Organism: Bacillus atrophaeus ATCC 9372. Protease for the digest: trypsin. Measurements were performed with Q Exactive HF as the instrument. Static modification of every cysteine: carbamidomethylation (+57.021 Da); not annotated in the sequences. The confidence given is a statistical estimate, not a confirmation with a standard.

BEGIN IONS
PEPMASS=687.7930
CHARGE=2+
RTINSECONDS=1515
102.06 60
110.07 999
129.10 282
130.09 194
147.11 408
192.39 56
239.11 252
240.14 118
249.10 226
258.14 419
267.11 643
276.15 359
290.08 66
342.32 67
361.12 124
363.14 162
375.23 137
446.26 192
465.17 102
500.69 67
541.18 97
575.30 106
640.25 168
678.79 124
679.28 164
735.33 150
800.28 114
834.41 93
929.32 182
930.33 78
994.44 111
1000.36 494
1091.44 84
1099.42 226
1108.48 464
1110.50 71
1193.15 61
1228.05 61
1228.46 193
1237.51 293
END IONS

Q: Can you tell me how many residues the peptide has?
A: 11 residues.

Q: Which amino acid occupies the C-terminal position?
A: K, that is, lysine.

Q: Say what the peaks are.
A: 147.11 -> y1 +K | 276.15 -> y2 +E | 375.23 -> y3 +V | 446.26 -> y4 +A | 575.30 -> y5 +E | 735.33 -> y6 +C | 834.41 -> y7 +V | 994.44 -> y8 +C | 1108.48 -> y9 +N | 1237.51 -> y10 +E | 267.11 -> b2 +HE | 541.18 -> b4 +NC | 640.25 -> b5 +V | 800.28 -> b6 +C | 929.32 -> b7 +E | 465.17 -> b7++ | 1000.36 -> b8 +A | 500.69 -> b8++ | 1099.42 -> b9 +V | 1228.46 -> b10 +E | 129.10 -> y1-H2O | 130.09 -> y1-NH3 | 258.14 -> y2-H2O | 1091.44 -> y9-NH3 | 249.10 -> b2-H2O | 363.14 -> b3-H2O | 239.11 -> a2 | 678.79 -> prec-H2O++ | 679.28 -> prec-NH3++ | 290.08 -> CE internal | 361.12 -> CEA internal | 102.06 -> imm. E | 110.07 -> imm. H

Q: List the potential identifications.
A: HENCVCEAVEK
Confidence: 0.99

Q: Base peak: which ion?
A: mz=110.07; ion=imm. H; description=the immonium ion of histidine

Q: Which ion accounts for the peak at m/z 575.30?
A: Peak at m/z 575.30, assigned y5: the last 5 residues (EAVEK), charge 1+.